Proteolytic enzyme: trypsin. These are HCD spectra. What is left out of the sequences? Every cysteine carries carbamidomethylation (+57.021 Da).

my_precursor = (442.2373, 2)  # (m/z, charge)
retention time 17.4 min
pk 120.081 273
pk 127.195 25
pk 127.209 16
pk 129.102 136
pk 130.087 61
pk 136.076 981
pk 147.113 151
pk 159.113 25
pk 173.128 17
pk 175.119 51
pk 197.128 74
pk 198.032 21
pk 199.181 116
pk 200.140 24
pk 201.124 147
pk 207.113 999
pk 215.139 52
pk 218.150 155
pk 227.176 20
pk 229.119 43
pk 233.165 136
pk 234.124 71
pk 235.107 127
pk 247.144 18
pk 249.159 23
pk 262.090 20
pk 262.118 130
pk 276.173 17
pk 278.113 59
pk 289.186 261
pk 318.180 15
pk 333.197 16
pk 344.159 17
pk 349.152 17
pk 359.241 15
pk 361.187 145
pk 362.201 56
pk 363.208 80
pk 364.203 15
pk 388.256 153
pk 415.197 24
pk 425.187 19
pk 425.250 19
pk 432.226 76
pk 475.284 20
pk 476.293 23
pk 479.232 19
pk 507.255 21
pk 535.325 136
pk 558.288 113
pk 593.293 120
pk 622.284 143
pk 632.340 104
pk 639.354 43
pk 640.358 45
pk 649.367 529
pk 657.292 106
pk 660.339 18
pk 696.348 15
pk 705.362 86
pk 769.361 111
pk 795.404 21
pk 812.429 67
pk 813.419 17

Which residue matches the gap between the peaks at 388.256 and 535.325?
A difference of 147.069 is observed; it matches phenylalanine (F), residue mass 147.068.

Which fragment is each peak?
  147.113 y1 +K
  218.150 y2 +A
  289.186 y3 +A
  388.256 y4 +V
  535.325 y5 +F
  649.367 y6 +N
  812.429 y7 +Y
  235.107 b2 +AY
  349.152 b3 +N
  129.102 y1-H2O
  130.087 y1-NH3
  200.140 y2-H2O
  201.124 y2-NH3
  632.340 y6-NH3
  795.404 y7-NH3
  207.113 a2
  234.124 int. NF-CO
  247.144 int. FV
  262.118 int. NF
  278.113 int. YN
  318.180 int. FVA
  361.187 int. NFV
  432.226 int. NFVA
  120.081 imm(F)
  136.076 imm(Y)

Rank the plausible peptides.
AYNFVAAK
Est. probability: 99%
Alternative assignments: nothing close

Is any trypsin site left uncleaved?
No, none.